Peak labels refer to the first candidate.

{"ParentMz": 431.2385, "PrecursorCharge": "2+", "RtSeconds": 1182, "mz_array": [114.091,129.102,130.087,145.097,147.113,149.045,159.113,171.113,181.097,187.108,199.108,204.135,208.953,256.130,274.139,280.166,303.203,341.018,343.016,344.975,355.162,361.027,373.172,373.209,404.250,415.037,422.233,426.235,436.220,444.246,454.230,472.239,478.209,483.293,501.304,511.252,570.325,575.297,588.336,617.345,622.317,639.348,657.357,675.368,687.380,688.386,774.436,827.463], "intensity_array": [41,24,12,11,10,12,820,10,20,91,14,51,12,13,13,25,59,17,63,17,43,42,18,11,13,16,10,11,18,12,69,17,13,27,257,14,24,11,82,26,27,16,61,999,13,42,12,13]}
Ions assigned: 147.11 y1 +K | 204.14 y2 +G | 303.20 y3 +V | 404.25 y4 +T | 501.30 y5 +P | 588.34 y6 +S | 675.37 y7 +S | 774.44 y8 +V | 187.11 b2 +SV | 274.14 b3 +S | 129.10 y1-H2O | 130.09 y1-NH3 | 483.29 y5-H2O | 570.33 y6-H2O | 657.36 y7-H2O | 256.13 b3-H2O | 159.11 a2 | 422.23 precursor-H2O++ | 171.11 int(PT-CO) | 181.10 int(PT-H2O) | 199.11 int(PT) | 373.17 int(SSPT)
Suggested sequence: SVSSPTVGK 99%
Molecular formula: C36H64N10O14
Monoisotopic mass: 860.4603 Da
Precursor error: +2.4 ppm
Intensity explained: 81%
Bonds covered: 8 of 8
Source protein: Zinc finger protein Eos (IKZF4, Q9H2S9)
Location: 238-246
Taxon: Homo sapiens
Order not fixed by the main ion series: none

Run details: This one is from Homo sapiens. The sample: material: primary tumor tissue (colon); clinical group: gastrointestinal stromal tumor; extract: HLA class I peptides (W6/32 immunoprecipitation). The peptides went into the measurement without being digested by a protease. Instrument of acquisition: Orbitrap Ascend.